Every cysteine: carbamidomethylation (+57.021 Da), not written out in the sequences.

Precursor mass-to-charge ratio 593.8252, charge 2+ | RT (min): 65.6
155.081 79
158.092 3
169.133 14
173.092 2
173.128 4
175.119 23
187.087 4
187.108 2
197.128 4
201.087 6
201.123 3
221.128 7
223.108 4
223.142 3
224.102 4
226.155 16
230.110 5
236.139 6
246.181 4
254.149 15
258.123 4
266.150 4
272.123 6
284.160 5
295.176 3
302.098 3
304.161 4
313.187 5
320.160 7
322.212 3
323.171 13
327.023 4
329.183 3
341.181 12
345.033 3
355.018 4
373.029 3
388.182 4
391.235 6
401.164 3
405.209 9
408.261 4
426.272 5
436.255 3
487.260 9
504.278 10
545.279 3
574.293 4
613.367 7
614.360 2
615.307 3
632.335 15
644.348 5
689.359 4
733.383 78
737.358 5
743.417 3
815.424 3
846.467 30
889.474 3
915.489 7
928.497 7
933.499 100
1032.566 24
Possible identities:
- GPVSITQVTER [99%]
PTMs: none
Chemical formula: C50H87N15O18
Theoretical neutral mass: 1185.6354 Da
Backbone bonds with an ion: 9 of 10
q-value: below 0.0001
From protein: L-threonine aldolase, low-specificity, putative (SPO3156, Q5LNP7)
Protein positions: 135-145
Neutral mass: 1185.636 Da
Order not fixed by the main ion series: G1-P2
Peak labels: 933.499 -> y8; 155.081 -> b2; 733.383 -> y6; 846.467 -> y7; 1032.566 -> y9; 175.119 -> y1; 226.155 -> a3; 254.149 -> b3; 632.335 -> y5; 169.133 -> internal PV-CO; 323.171 -> b4-H2O; 341.181 -> b4; 504.278 -> y4; 405.209 -> y3; 915.489 -> y8-H2O; 236.139 -> b3-H2O; 284.160 -> internal PVS; 313.187 -> a4; 197.128 -> internal PV; 173.128 -> internal SI-CO; 388.182 -> y3-NH3; 304.161 -> y2; 266.150 -> internal PVS-H2O; 201.123 -> internal SI; 158.092 -> y1-NH3; 615.307 -> y5-NH3; 329.183 -> internal TQV; 436.255 -> b5-H2O; 187.108 -> internal VS

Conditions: Species in the dataset: Alteromonas macleodii and Ruegeria pomeroyi DSS-3. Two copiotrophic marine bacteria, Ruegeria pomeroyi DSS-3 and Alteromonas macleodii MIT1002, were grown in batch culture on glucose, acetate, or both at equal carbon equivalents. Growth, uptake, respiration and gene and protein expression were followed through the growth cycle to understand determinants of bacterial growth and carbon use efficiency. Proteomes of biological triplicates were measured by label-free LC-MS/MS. Recorded for this sample: strain: DSS-3; material: cells; medium: acetate. Proteins were cut into peptides with trypsin. Spectra were acquired on Orbitrap Fusion.